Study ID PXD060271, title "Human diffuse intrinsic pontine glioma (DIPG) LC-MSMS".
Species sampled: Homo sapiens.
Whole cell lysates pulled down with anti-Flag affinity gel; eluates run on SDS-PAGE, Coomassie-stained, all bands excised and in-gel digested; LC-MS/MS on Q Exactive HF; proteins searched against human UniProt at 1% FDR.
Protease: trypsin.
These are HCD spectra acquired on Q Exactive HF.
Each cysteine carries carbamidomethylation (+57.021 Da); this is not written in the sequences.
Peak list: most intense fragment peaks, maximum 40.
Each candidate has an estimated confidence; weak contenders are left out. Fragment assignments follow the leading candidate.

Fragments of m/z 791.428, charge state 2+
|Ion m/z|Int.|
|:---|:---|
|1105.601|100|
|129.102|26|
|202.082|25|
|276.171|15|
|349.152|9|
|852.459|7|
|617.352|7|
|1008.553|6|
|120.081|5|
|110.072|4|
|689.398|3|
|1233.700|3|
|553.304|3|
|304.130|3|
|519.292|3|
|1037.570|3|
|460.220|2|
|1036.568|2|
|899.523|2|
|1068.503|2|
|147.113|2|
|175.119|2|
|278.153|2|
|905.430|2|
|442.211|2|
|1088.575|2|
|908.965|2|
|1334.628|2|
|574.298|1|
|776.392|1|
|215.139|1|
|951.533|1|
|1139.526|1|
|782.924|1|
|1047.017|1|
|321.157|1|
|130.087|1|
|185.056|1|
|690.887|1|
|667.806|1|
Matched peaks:
  175.119 y1 +R
  519.292 y5
  689.398 y7 +AV
  852.459 y8 +Y
  951.533 y9 +V
  1008.553 y10 +G
  1105.601 y11 +P
  553.304 y11++
  1233.700 y12 +K
  617.352 y12++
  690.887 y13++ +F
  202.082 b2 +SN
  349.152 b3 +F
  574.298 b5 +KP
  1088.575 y11-NH3
  185.056 b2-NH3
  460.220 b4-NH3
  321.157 a3
  276.171 FK internal
  120.081 imm. F
Potential peptides:
1. SNFKPGVYAVSVTGR	99%
Mods: none
Formula: C71H112N20O21
Monoisotopic mass: 1580.8311 Da
Matched intensity: 77%
Cleavages seen: 9 of 14
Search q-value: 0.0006
Protein match: Transcription elongation factor SPT4 (SUPT4H1, P63272)
Termini: one end was not made by the enzyme
Order not shown by the fragments: S1-N2, A9-V10, S11-G14